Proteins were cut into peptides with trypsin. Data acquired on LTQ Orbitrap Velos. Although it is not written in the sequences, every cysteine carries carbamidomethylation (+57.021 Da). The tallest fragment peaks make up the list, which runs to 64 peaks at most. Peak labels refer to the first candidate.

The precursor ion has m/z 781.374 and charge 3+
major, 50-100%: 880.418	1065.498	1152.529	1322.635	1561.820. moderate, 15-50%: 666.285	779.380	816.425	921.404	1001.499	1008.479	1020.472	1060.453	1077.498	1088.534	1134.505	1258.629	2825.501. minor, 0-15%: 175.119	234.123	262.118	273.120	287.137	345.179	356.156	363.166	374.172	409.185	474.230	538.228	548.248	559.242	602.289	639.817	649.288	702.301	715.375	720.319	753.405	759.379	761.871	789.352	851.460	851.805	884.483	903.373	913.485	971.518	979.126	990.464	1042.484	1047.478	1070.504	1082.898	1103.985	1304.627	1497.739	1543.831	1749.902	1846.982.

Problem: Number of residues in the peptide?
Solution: A total of 22 residues.

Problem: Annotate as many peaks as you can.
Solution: {"175.119": "y1+", "234.123": "a2+", "262.118": "b2+", "273.120": "int(ASN)", "363.166": "b3+", "409.185": "y3+", "474.230": "y4-CH4SO+", "538.228": "y4+", "548.248": "b5+", "602.289": "y5-CH4SO+", "649.288": "b6+", "666.285": "y5+", "715.375": "y6-CH4SO+", "789.352": "b8-H2O+", "816.425": "y7-CH4SO+", "880.418": "y7+", "921.404": "b9+", "1001.499": "y9-CH4SO+", "1008.479": "y8+", "1020.472": "b10+", "1047.478": "y9-H2O+", "1065.498": "y9+", "1077.498": "b11+", "1088.534": "y10-CH4SO+", "1152.529": "y10+", "1258.629": "y12-CH4SO+", "1304.627": "y12-H2O+", "1322.635": "y12+"}

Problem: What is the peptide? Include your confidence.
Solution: NFTGQTASNVGLSGQTIQESM(+15.99)R
ID confidence: high

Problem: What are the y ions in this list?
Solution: y1, y3, y4, y5, y7, y8, y9, y10 and y12.

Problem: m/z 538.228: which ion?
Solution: The ion y4+ accounts for m/z 538.228: the last 4 residues (ESMR), charge 1+.

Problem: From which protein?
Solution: 2-oxoglutarate dehydrogenase, mitochondrial (LOC112275989, A0A2K1IIE6), residues 122 to 143.